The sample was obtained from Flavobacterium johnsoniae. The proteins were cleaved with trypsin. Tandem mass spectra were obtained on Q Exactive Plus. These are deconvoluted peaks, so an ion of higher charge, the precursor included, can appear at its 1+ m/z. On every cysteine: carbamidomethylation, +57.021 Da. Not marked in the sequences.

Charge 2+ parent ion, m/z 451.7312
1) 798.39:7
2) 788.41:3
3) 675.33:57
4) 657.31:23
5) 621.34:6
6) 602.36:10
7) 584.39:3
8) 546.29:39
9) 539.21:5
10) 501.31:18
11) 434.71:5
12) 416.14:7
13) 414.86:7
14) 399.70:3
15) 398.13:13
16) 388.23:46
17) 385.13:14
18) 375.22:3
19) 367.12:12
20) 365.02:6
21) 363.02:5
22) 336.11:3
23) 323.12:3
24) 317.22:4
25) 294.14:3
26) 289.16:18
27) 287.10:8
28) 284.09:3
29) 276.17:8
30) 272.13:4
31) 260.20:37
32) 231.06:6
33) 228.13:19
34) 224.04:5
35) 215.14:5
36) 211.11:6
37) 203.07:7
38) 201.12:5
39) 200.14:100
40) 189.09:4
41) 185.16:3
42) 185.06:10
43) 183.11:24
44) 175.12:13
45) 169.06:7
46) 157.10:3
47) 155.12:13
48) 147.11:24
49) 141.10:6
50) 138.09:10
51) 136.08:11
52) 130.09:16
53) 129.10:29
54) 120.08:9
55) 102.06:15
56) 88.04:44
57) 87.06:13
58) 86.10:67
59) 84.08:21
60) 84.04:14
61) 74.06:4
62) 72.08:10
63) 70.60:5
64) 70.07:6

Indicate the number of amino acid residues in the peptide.
It has 8 residues.

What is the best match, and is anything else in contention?
NLEGNDLK
Assignment confidence: 0.99
Close rivals: none close

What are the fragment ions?
147.11 = y1 | 260.20 = y2 | 375.22 = y3 | 546.29 = y5 | 675.33 = y6 | 788.41 = y7 | 228.13 = b2 | 129.10 = y1-H2O | 130.09 = y1-NH3 | 657.31 = y6-H2O | 211.11 = b2-NH3 | 87.06 = a1 | 200.14 = a2 | 287.10 = GND internal | 416.14 = EGND internal | 84.04 = E-H2O immonium | 84.08 = K-NH3 immonium | 86.10 = L/I immonium | 88.04 = D immonium | 102.06 = E immonium

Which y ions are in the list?
y1, y2, y3, y5, y6 and y7.

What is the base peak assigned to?
The m/z 200.14 peak is a2, meaning the first 2 residues (NL), charge 1+, minus CO.

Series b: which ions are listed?
b2.